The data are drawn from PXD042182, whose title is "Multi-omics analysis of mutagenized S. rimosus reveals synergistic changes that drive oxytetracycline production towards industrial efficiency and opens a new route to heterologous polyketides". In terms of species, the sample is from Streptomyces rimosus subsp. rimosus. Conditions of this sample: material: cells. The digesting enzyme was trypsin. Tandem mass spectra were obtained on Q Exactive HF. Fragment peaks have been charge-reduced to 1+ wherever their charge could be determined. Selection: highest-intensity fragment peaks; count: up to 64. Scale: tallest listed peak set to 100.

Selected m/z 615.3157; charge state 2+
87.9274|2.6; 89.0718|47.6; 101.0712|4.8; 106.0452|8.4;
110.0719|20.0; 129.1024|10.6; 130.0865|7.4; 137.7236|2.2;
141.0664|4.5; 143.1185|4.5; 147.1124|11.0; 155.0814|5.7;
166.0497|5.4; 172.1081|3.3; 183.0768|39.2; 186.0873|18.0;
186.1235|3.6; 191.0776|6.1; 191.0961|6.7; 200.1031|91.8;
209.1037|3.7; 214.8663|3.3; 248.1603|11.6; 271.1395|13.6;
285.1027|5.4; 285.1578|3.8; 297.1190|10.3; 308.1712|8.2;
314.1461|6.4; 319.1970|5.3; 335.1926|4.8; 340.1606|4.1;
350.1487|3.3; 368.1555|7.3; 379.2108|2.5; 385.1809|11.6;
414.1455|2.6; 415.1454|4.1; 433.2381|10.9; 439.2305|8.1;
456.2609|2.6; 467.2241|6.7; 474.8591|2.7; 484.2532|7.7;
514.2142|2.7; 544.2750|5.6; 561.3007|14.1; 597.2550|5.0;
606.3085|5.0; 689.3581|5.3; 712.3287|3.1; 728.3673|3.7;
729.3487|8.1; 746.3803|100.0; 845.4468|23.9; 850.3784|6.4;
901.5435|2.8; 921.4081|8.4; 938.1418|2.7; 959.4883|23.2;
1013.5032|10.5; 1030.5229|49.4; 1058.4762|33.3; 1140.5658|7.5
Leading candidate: AQANVGQQNATK
Estimated probability: 99%
Monoisotopic mass: 1228.6160 Da
Precursor mass error: +0.7 ppm
Backbone bonds with an ion: 10 of 11
From protein: Leucine-binding protein domain-containing protein (SRIMR7_31145, A0ABY3Z8K0)
Order taken from the database: A1-Q2
Identified fragments: y7 = 746.3803; b2 = 200.1031; y10 = 1030.5229; b2-NH3 = 183.0768; y8 = 845.4468; y9 = 959.4883; internal AN = 186.0873; y5 = 561.3007; b3 = 271.1395; y2 = 248.1603; b4 = 385.1809; y1 = 147.1124; y4 = 433.2381; y1-H2O = 129.1024; y10-NH3 = 1013.5032; y7-NH3 = 729.3487; b5 = 484.2532; y11-H2O = 1140.5658; y1-NH3 = 130.0865; b4-NH3 = 368.1555; b5-NH3 = 467.2241; internal QAN = 314.1461; y5-NH3 = 544.2750; y6 = 689.3581; y3 = 319.1970; parent-H2O^2+ = 606.3085; imm(Q) = 101.0712; internal ANV = 285.1578; y7-H2O = 728.3673; a2 = 172.1081